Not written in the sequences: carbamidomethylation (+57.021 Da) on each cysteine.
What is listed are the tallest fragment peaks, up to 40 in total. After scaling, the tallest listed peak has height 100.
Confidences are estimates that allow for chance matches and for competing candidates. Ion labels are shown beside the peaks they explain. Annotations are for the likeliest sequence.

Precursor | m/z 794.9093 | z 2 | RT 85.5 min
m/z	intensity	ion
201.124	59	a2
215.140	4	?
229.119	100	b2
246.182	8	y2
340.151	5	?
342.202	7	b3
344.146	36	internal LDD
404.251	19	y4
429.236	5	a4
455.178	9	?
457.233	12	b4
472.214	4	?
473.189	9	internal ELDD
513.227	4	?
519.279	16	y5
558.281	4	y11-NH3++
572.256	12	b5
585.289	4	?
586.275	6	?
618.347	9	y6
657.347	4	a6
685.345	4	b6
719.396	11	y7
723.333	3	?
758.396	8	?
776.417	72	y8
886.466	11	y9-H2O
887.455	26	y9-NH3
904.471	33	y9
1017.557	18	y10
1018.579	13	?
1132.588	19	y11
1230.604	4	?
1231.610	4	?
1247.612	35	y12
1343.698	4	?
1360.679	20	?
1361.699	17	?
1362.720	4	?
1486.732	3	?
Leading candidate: VELDDLQGTVDSAVK
Confidence: 0.99
Modified residues: none
Calculated monoisotopic mass: 1587.7992 Da
Matched intensity: 82%
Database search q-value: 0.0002
Protein match: Myosin heavy chain (RvY_17692, A0A1D1W301)
Residues: 1233-1247
Species: Ramazzottius varieornatus
Precursor neutral mass: 1587.804 Da
Residues whose order the peaks leave open: V1-E2, S12-A13, V14-K15

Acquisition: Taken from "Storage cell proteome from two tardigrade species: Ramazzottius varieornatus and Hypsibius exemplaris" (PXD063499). The study's record names Ramazzottius varieornatus and Hypsibius exemplaris. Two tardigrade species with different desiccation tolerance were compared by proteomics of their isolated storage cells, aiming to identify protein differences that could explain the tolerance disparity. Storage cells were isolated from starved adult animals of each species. Recorded for this sample: material: storage cells; treatment: starved 48 h. The enzyme used for digestion was trypsin. Note that the data were acquired on Orbitrap Exploris 480 with HCD fragmentation.